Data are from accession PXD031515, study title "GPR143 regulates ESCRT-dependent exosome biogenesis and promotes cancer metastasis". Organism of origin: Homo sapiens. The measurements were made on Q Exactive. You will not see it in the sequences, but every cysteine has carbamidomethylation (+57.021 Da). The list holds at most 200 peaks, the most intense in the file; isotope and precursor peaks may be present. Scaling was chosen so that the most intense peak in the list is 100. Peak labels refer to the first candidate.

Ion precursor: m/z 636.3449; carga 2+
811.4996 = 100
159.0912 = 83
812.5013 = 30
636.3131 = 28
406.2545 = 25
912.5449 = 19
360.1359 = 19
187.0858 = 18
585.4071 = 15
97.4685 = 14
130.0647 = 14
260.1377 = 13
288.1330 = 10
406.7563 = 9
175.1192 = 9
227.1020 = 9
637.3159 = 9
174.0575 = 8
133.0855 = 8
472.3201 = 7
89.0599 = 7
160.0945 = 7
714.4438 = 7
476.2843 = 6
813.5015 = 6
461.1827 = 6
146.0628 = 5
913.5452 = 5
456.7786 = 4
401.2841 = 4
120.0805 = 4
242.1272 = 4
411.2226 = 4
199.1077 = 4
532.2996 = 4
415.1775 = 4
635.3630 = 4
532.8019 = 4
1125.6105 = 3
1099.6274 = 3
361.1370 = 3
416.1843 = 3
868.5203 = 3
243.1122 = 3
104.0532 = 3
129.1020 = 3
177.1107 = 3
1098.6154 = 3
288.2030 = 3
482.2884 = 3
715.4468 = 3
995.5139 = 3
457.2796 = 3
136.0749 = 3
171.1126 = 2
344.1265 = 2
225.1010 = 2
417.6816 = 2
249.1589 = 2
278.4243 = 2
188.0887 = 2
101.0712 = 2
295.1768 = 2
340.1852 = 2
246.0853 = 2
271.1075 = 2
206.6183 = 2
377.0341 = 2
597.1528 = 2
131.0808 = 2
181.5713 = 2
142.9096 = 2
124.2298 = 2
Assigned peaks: [(104.0532, "M immonium"), (146.0628, "a1"), (159.0912, "W immonium"), (160.0945, "W immonium M+1"), (171.1126, "internal TP-CO"), (174.0575, "b1"), (175.1192, "y1"), (199.1077, "internal TP"), (227.1020, "internal PE"), (260.1377, "internal WT-CO"), (288.1330, "internal WT"), (288.2030, "y2"), (340.1852, "internal PEL"), (360.1359, "b2"), (361.1370, "b2 M+1"), (401.2841, "y3"), (406.2545, "y7++"), (406.7563, "y7++ M+1"), (411.2226, "internal PELA"), (456.7786, "y8++"), (457.2796, "y8++ M+1"), (461.1827, "b3"), (472.3201, "y4"), (585.4071, "y5"), (714.4438, "y6"), (715.4468, "y6 M+1"), (811.4996, "y7"), (812.5013, "y7 M+1"), (813.5015, "y7 M+2"), (912.5449, "y8"), (913.5452, "y8 M+1"), (1098.6154, "y9"), (1099.6274, "y9 M+1")]
Best match: (+42.01)-MWTPELAILR
Reliability: high
Precursor error: +0.7 ppm
Cleavages seen: 9 of 9
Protein: Tetratricopeptide repeat protein 27 (TTC27, Q6P3X3)
Precursor neutral mass: 1270.675 Da
Order not fixed by the main ion series: none